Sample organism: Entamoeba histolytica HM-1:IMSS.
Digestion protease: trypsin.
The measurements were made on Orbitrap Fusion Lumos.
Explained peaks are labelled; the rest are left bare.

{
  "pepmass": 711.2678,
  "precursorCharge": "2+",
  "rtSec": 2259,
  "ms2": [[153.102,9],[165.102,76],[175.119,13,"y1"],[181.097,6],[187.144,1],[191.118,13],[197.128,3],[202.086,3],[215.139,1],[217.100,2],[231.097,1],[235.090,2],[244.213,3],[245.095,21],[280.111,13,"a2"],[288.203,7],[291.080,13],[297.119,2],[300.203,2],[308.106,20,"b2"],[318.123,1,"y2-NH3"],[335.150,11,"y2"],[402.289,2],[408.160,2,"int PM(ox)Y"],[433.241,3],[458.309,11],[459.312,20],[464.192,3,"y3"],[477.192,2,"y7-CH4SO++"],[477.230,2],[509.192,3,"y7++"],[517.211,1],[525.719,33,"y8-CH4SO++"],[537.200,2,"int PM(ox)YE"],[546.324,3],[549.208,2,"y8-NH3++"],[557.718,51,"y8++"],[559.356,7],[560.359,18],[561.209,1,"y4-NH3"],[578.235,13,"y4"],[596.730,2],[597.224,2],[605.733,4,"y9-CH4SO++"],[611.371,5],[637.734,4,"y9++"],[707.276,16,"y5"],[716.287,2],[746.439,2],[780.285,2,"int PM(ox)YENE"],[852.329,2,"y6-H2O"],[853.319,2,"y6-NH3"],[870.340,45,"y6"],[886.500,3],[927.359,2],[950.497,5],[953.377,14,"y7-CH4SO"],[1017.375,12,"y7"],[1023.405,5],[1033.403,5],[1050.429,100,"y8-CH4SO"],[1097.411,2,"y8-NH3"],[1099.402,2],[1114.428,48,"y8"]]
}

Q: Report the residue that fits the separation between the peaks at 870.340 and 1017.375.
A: Delta = 147.035; match: methionine (M) with oxidation (residue mass 147.035).

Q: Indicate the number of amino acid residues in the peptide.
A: 10 residues long.

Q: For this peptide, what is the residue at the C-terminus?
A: R, that is, arginine.

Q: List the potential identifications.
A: FC(cam)PM(ox)YENEC(cam)R
Certainty: 99%
Further peaks fit a co-eluting peptide: LTEQGM(ox)TVINTAK (2+), giving 215.139 is b2; 433.241 is y4; 546.324 is y5; 746.439 is y7; 950.497 is y9